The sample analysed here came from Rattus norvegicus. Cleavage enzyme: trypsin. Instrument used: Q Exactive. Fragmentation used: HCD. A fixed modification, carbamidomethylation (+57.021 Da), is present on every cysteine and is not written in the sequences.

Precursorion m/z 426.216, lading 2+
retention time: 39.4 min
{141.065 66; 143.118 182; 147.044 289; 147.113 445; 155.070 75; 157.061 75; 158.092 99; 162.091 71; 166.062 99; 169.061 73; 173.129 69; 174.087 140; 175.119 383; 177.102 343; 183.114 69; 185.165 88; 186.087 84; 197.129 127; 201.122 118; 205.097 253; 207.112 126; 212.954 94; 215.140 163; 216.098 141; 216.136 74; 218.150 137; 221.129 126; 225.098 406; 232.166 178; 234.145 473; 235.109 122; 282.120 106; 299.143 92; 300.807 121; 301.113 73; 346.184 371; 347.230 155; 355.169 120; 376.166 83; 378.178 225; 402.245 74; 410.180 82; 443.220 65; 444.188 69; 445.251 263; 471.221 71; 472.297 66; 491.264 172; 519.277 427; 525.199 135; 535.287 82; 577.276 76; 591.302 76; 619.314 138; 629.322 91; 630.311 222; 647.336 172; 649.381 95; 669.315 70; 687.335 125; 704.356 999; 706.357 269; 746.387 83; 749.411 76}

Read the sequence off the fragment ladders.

The precursor is at m/z 426.216, its charge is 2+, and its neutral mass is 850.417 Da.

y series read C-terminus first; origin at water plus a proton (19.018):
y1 147.113: +128.095 = K
y2 234.145: +87.032 = S
y3 347.230: +113.085 = L/I
y5 519.277: +172.047 = a gap that could be D + G
y6 647.336: +128.059 = Q
y7 704.356: +57.020 = G
MH+ - last y ion: 147.07 = F

Reading, N- to C-terminus: FGQ[gap 172.047]LSK (unresolved stretches are given as masses). Each L may be isoleucine.

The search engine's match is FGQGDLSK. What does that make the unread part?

GD accounts for the 172.047 gap (calc. 172.048).
Total: 850.418 Da calculated, 850.417 Da from the precursor.

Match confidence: almost certain, 99%
Peak annotations:
- 147.113: y1
- 177.102: a2
- 205.097: b2
- 216.136: y2-H2O
- 234.145: y2
- 301.113: internal-QGD
- 347.230: y3
- 519.277: y5
- 629.322: y6-H2O
- 630.311: y6-NH3
- 647.336: y6
- 687.335: y7-NH3
- 704.356: y7